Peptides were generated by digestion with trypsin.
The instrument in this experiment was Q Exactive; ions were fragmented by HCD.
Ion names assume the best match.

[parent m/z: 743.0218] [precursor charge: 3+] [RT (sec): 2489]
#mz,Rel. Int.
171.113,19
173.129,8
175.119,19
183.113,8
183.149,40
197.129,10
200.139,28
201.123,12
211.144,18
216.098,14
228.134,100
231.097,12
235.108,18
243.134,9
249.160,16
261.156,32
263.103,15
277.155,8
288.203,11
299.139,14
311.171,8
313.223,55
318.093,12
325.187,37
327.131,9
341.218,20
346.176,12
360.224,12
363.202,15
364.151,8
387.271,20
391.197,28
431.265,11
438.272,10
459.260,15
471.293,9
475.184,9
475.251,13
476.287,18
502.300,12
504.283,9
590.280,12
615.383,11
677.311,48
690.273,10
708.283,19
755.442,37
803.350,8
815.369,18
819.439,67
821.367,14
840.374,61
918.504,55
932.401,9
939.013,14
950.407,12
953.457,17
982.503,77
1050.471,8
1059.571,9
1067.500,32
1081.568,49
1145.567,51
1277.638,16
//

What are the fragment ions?
y2 261.16
y3 360.22
y4 475.25
y5 590.28
y6 677.31
y7 840.37
y8 953.46
y9 1067.50
y11 1277.64
b2 263.10
b3 364.15
b6 708.28
b7 821.37
b8 950.41
y9-NH3 1050.47
b4-H2O 475.18
b6-H2O 690.27
b7-H2O 803.35
b8-H2O 932.40
a2 235.11
internal SDD 318.09
internal PIN 325.19
internal INL 341.22
internal NLY 391.20
internal PINL 438.27
internal INLY 504.28

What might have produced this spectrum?
FDTESQIEPINLYSDDVNK
ID confidence: 99%

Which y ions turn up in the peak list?
y2, y3, y4, y5, y6, y7, y8, y9 and y11.

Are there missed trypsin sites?
No site was missed.

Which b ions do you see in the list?
b2, b3, b6, b7 and b8.

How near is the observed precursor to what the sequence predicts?
Taking 743.0182 as the calculated m/z, the error equals +4.8 ppm.